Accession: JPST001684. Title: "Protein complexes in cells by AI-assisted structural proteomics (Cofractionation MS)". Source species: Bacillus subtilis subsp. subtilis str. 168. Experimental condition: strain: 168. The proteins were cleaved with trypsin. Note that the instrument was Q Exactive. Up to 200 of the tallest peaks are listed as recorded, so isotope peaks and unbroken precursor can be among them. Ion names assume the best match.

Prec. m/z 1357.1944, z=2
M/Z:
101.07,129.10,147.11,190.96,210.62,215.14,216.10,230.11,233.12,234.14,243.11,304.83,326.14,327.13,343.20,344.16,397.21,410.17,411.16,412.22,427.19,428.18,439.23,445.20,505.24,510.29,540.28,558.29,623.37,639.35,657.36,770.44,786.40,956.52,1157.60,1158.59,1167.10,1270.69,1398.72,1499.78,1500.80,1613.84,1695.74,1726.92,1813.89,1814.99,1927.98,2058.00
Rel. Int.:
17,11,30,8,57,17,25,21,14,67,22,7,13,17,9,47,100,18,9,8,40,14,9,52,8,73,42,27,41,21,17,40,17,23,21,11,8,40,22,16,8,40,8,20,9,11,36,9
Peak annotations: 147.11 y(1) | 234.14 y(2) | 397.21 y(3) | 510.29 y(4) | 623.37 y(5) | 770.44 y(6) | 956.52 y(7) | 1157.60 y(9) | 1270.69 y(10) | 1398.72 y(11) | 1499.78 y(12) | 1613.84 y(13) | 1726.92 y(14) | 1927.98 y(16) | 216.10 b(2) | 344.16 b(3) | 445.20 b(4) | 558.29 b(5) | 657.36 b(6) | 786.40 b(7) | 129.10 y(1)-H2O | 326.14 b(3)-H2O | 327.13 b(3)-NH3 | 427.19 b(4)-H2O | 428.18 b(4)-NH3 | 540.28 b(5)-H2O | 639.35 b(6)-H2O | 215.14 int(TL) | 230.11 int(QT) | 243.11 int(NQ) | 343.20 int(QTL) | 101.07 Q immonium
Proposed sequence: TNQTLVENSLNTQLSNWFLLYSK - 99%
Mods: none | Monoisotopic mass: 2712.3759 Da | Mass error: -0.6 ppm | Intensity explained: 83% | Backbone bonds with an ion: 19 of 22 | Protein: Metalloregulation DNA-binding stress protein (mrgA, P37960) | Protein positions: 8-30 | Species: Bacillus subtilis | Precursor neutral mass: 2712.374 Da